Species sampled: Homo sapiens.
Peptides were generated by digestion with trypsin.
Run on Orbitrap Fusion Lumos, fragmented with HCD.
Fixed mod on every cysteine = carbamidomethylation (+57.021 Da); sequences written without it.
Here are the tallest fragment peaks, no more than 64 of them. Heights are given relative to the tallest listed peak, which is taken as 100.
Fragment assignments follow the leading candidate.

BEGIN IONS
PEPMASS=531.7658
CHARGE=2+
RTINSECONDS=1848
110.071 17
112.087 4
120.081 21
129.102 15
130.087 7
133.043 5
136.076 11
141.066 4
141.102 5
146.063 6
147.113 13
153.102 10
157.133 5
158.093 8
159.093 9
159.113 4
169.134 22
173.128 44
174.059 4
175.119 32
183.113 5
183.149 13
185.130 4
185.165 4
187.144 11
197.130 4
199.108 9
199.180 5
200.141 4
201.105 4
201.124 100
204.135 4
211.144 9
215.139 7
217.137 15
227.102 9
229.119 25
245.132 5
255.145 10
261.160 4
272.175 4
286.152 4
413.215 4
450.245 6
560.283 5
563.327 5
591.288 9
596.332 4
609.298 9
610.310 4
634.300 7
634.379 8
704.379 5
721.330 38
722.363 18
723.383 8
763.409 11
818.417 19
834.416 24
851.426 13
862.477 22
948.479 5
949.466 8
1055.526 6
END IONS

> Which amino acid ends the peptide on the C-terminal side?
Residue: arginine (R).

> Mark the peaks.
y1 +R at 175.119 | y5 at 634.300 | y6 +S at 721.330 | y7 +L at 834.416 | b2 +DI at 229.119 | y1-NH3 at 158.093 | y2-H2O at 286.152 | a2 at 201.124 | imm. R-NH3 at 112.087 | imm. C(cam) at 133.043

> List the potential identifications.
DILSGLCER
P(correct): 99%

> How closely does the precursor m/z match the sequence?
m/z (calc) = 531.7660; error = -0.5 ppm.

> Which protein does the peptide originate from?
Regulator of G-protein signaling 12 (RGS12, O14924), residues 986 to 994.